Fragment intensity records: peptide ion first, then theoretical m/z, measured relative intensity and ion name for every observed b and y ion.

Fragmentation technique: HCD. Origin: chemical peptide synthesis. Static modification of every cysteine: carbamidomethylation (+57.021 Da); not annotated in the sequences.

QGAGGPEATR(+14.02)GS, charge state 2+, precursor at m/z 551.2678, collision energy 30
163.071 = 0.01 = y2
186.087 = 0.24 = b2
257.124 = 0.22 = b3
314.146 = 0.06 = b4
333.188 = 0.10 = y3
366.188 = 1.00 = y7++
371.167 = 0.02 = b5
394.698 = 0.26 = y8++
423.209 = 0.05 = y9++
434.236 = 0.32 = y4
458.728 = 0.05 = y10++
498.746 = 0.07 = b11++
505.273 = 0.55 = y5
634.315 = 0.26 = y6
668.300 = 0.01 = b8
731.368 = 0.96 = y7
788.390 = 0.42 = y8
845.411 = 0.68 = y9
916.448 = 0.34 = y10
973.470 = 0.21 = y11

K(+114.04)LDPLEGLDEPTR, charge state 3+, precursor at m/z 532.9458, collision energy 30
175.119 = 0.07 = y1
187.113 = 0.02 = y3++
276.167 = 0.01 = y2
284.658 = 0.04 = b4++
341.200 = 0.03 = b5++
356.229 = 0.03 = b2
365.690 = 0.03 = y6++
373.219 = 0.45 = y3
405.721 = 0.06 = b6++
434.232 = 0.04 = b7++
471.256 = 0.21 = b3
490.774 = 0.02 = b8++
502.262 = 0.38 = y4
563.791 = 0.02 = y10++
568.309 = 0.31 = b4
617.289 = 1.00 = y5
681.393 = 0.39 = b5
730.373 = 0.09 = y6
787.394 = 0.55 = y7
810.436 = 0.14 = b6
867.457 = 0.42 = b7
916.437 = 0.26 = y8
980.541 = 0.02 = b8
1095.568 = 0.02 = b9

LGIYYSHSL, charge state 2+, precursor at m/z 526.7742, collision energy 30
110.071 = 0.09 = immonium H
132.102 = 0.08 = y1
171.113 = 0.28 = b2
219.134 = 0.07 = y2
284.197 = 0.33 = b3
356.193 = 0.41 = y3
441.721 = 0.09 = y7++
443.225 = 0.38 = y4
447.260 = 0.05 = b4
606.288 = 0.65 = y5
769.352 = 1.00 = y6
882.436 = 0.20 = y7
921.446 = 0.07 = b8
939.457 = 0.67 = y8

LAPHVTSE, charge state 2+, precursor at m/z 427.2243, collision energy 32
148.060 = 0.56 = y1
185.128 = 0.57 = b2
235.092 = 0.45 = y2
310.182 = 0.02 = b6++
336.140 = 0.03 = y3
419.240 = 0.12 = b4
518.309 = 0.11 = b5
572.267 = 0.29 = y5
619.356 = 0.08 = b6
669.320 = 1.00 = y6
706.388 = 0.03 = b7
740.357 = 0.19 = y7

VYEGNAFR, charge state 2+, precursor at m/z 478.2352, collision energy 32
175.119 = 0.14 = y1
263.139 = 0.13 = b2
322.187 = 0.04 = y2
393.224 = 0.04 = y3
428.701 = 0.01 = y7++
507.267 = 0.04 = y4
564.289 = 0.55 = y5
693.331 = 1.00 = y6
856.395 = 0.36 = y7

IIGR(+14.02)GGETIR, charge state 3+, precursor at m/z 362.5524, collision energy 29
175.119 = 0.14 = y1
227.175 = 0.01 = b2
288.203 = 0.01 = y2
389.251 = 0.05 = y3
430.241 = 0.87 = y8++
486.783 = 1.00 = y9++
575.315 = 0.02 = y5
632.336 = 0.13 = y6
798.447 = 0.02 = b8

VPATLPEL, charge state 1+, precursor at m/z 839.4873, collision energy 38
132.102 = 0.01 = y1
197.128 = 0.55 = b2
261.145 = 0.12 = y2
268.166 = 0.39 = b3
358.197 = 1.00 = y3
369.213 = 0.75 = b4
471.281 = 0.07 = y4
482.297 = 0.09 = b5

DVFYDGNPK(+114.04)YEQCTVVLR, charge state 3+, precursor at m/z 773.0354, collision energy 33
175.119 = 0.12 = y1
215.103 = 0.30 = b2
288.203 = 0.10 = y2
362.171 = 0.11 = b3
387.271 = 0.15 = y3
486.340 = 0.08 = y4
587.388 = 0.12 = y5
705.364 = 0.05 = y10++
747.418 = 0.22 = y6
753.890 = 1.00 = y11++
810.912 = 0.01 = y12++
839.422 = 0.02 = y13++
875.477 = 0.25 = y7
896.936 = 0.02 = y14++
978.468 = 0.02 = y15++
1004.519 = 0.34 = y8
1167.583 = 0.52 = y9
1409.721 = 0.06 = y10
1506.773 = 0.14 = y11

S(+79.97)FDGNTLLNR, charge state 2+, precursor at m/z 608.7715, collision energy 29
175.119 = 0.22 = y1
289.162 = 0.24 = y2
402.246 = 0.38 = y3
515.330 = 0.23 = y4
616.378 = 0.34 = y5
730.421 = 0.25 = y6
787.442 = 1.00 = y7
902.469 = 0.59 = y8
1049.537 = 0.09 = y9